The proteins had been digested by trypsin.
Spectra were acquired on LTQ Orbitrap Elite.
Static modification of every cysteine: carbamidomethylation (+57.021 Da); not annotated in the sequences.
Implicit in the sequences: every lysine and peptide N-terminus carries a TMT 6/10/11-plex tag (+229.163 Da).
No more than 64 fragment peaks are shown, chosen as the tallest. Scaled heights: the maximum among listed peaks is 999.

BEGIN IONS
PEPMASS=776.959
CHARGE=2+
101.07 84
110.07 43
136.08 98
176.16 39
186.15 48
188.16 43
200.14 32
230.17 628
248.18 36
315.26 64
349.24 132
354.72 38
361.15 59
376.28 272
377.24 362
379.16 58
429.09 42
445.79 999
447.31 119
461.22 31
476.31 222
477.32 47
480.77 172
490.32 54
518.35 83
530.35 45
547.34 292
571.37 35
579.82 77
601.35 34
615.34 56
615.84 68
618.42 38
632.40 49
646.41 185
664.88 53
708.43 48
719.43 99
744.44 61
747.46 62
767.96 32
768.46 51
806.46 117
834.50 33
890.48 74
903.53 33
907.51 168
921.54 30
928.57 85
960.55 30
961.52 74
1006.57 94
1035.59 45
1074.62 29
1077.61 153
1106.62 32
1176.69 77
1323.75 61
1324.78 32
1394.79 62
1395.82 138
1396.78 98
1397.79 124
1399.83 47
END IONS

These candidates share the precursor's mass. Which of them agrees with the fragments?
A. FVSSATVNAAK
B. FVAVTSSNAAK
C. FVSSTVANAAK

Option B. For the b and y ions, the match counts are 10 for A, 15 for B and 10 for C.

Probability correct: 0.99
Explained peaks: cleaved tag at 230.17 | b1 at 377.24 | b3 at 547.34 | y1 at 376.28 | b2 at 476.31 | b4 at 646.41 | y7 at 907.51 | y9 at 1077.61 | a1 at 349.24 | y2 at 447.31 | y6 at 806.46 | y5 at 719.43 | y8 at 1006.57 | y3 at 518.35 | y10 at 1176.69 | y7-NH3 at 890.48 | b5 at 747.46 | precursor-H2O^2 isotope at 768.46 | y4 at 632.40 | precursor-H2O^2 at 767.96